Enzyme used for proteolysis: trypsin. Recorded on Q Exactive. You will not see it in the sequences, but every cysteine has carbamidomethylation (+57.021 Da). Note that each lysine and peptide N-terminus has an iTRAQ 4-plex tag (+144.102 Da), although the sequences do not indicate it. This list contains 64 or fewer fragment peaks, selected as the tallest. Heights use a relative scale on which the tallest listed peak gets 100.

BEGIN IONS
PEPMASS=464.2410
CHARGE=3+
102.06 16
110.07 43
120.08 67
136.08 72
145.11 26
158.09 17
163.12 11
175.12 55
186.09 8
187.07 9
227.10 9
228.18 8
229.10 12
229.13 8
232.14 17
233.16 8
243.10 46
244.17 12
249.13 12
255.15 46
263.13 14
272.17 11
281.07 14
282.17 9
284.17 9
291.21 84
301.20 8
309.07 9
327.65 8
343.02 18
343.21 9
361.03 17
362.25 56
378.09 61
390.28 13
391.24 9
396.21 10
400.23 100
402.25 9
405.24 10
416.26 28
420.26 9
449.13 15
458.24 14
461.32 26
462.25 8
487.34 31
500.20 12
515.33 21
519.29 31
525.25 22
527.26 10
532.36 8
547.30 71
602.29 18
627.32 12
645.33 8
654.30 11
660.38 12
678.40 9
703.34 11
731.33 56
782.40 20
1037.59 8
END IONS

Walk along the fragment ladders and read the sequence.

Precursor m/z 464.2410, charge 3+, neutral mass 1389.701 Da.

y series | from C-terminus | start H2O + H+ (19.018):
y1 175.12: +156.10 = R
y2 272.17: +97.05 = P
y3 343.21: +71.04 = A
y4 400.23: +57.02 = G
y5 547.30: +147.07 = F
y6 660.38: +113.08 = L/I
Between the last y ion and the whole peptide (MH+): 730.33 = a stretch that the mass alone does not identify

b series, read from the N-terminus, starting from a proton (1.007):
b1 232.14: +231.13 = S with the terminal +144.10
b3 458.24: +226.10 = possibly E + P (order not shown)
b5 602.29: +144.05 = possibly G + S (order not shown)
b6 731.33: +129.04 = E

Result: S[gap 226.10][gap 144.05]ELFGAPR, incomplete where a mass is shown. I and L are not distinguished.

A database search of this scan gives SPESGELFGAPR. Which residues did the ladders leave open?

226.10 Da is PE, whose residues add up to 226.095.
144.05 Da is SG, whose residues add up to 144.053.
The whole peptide comes to 1389.701 Da, against 1389.701 measured.

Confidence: very high
Explained peaks: 102.06 is imm(E) | 120.08 is imm(F) | 145.11 is intact tag | 158.09 is y1-NH3 | 175.12 is y1 | 232.14 is b1 | 255.15 is y2-NH3 | 272.17 is y2 | 301.20 is a2 | 343.21 is y3 | 400.23 is y4 | 458.24 is b3 | 500.20 is internal-PESGE | 527.26 is b4-H2O | 547.30 is y5 | 602.29 is b5 | 660.38 is y6 | 703.34 is a6 | 731.33 is b6